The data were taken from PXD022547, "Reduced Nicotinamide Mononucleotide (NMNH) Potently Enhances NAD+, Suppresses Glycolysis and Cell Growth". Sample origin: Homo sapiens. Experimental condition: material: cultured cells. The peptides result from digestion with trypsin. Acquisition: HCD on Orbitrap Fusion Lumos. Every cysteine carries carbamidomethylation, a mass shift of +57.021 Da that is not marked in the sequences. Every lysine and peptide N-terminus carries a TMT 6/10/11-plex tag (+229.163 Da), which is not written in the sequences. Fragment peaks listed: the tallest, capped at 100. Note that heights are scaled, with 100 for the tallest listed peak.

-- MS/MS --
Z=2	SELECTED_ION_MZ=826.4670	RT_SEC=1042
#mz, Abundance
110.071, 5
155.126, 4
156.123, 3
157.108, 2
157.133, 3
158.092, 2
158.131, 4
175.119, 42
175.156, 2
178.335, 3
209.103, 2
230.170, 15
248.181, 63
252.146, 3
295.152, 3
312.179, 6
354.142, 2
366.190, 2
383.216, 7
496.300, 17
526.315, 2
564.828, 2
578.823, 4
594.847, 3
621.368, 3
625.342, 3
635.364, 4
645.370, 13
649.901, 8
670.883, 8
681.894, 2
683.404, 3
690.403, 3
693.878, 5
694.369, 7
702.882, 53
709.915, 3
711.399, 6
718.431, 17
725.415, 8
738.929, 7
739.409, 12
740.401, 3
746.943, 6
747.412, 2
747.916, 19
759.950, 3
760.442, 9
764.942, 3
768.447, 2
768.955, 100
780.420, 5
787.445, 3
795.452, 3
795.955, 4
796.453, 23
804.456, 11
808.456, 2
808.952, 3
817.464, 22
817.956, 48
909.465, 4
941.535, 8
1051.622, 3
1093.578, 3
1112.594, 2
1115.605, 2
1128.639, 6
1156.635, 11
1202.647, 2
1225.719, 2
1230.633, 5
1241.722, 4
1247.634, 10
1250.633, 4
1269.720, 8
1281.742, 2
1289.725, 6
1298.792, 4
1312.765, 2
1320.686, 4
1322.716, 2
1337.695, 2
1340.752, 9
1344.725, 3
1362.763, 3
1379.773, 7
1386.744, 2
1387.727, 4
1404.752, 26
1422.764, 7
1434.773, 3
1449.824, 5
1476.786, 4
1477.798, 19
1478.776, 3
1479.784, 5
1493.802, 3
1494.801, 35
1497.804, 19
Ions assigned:
175.119,y1 +R
312.179,y2 +H
383.216,y3 +A
496.300,y4 +I
625.342,y5 +E
1156.635,b6
578.823,b6^2
1269.720,b7 +I
635.364,b7^2
1340.752,b8 +A
670.883,b8^2
739.409,b9^2 +H
157.108,y1-18
158.092,y1-17
295.152,y2-17
366.190,y3-17
694.369,y6-18
1051.622,y7-18
526.315,y7-18^2
594.847,y8-18^2
1289.725,y9-18
645.370,y9-18^2
1128.639,a6
1241.722,a7
1312.765,a8
817.464,prec-18^2
817.956,prec-17^2
683.404,internal THKS
711.399,internal HKSE
110.071,Imm-H
230.170,intact tag
Top hit: DTHKSEIAHR (99%)
Modified residues: only the fixed ones
Chemical formula: C65[13C]8H120N20[15N]2O21
Monoisotopic mass: 1650.9207 Da
Cleavages seen: 5 of 9
Observed mass: 1650.919 Da
Order not shown by the fragments: D1-S5